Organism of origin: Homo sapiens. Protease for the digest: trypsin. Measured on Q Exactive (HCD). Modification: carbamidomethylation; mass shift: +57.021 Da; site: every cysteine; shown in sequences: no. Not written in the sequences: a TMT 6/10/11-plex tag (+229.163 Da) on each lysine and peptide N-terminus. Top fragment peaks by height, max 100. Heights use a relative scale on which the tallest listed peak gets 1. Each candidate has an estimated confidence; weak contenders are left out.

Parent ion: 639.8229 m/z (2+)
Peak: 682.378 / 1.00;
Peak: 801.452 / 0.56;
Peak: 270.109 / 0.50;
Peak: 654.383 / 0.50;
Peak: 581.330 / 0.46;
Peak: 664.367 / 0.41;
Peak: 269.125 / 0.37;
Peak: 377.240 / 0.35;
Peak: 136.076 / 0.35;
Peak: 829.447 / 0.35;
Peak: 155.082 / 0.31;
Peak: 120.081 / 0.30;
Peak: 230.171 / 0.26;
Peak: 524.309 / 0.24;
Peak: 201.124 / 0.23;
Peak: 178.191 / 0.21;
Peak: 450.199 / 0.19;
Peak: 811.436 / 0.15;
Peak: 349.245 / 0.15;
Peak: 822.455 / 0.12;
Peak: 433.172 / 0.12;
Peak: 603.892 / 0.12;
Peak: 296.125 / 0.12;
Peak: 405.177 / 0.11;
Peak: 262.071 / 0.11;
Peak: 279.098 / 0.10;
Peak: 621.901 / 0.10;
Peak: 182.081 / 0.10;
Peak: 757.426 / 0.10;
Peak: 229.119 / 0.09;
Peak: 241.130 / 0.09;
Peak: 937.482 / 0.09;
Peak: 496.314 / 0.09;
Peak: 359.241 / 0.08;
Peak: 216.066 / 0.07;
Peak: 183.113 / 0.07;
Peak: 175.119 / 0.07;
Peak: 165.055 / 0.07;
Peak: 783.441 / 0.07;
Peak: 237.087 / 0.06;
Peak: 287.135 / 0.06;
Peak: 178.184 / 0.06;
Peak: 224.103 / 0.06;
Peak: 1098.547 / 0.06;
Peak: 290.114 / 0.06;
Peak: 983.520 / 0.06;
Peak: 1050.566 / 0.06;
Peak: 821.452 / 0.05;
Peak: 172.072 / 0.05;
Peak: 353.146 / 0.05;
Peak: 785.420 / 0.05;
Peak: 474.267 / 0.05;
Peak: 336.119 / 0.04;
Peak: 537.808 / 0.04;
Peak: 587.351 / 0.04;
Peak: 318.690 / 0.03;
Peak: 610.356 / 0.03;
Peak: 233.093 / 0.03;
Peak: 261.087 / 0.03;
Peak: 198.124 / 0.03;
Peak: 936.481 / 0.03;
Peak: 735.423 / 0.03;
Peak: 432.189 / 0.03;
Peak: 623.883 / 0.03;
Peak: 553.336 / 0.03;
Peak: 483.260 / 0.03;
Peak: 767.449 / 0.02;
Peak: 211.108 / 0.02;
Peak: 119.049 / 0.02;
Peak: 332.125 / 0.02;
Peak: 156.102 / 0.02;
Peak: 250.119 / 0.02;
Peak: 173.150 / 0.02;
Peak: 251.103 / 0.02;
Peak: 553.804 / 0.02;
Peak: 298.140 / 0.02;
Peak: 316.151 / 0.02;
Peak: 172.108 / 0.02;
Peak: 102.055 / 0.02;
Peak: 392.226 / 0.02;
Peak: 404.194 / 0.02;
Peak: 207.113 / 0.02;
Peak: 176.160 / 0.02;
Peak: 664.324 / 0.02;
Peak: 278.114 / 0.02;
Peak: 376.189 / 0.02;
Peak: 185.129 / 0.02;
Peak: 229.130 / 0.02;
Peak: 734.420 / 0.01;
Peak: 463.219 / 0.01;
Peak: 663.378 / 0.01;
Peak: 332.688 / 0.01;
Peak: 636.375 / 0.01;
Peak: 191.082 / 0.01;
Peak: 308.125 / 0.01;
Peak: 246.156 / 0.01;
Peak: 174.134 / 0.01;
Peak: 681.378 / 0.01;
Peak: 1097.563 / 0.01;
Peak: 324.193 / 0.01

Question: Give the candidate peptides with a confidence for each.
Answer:
1. FFGTFPGNY	99%

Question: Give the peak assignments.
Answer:
mz,ion
182.081,y1
296.125,y2
353.146,y3
450.199,y4
377.240,b1
524.309,b2
581.330,b3
682.378,b4
829.447,b5
983.520,b7
1097.563,b8
278.114,y2-H2O
279.098,y2-NH3
336.119,y3-NH3
432.189,y4-H2O
433.172,y4-NH3
664.367,b4-H2O
811.436,b5-H2O
349.245,a1
496.314,a2
553.336,a3
654.383,a4
801.452,a5
155.082,internal-PG
172.072,internal-GN
269.125,internal-PGN
120.081,imm(F)
136.076,imm(Y)
230.171,cleaved tag

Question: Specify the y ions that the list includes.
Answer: y1, y2, y3 and y4.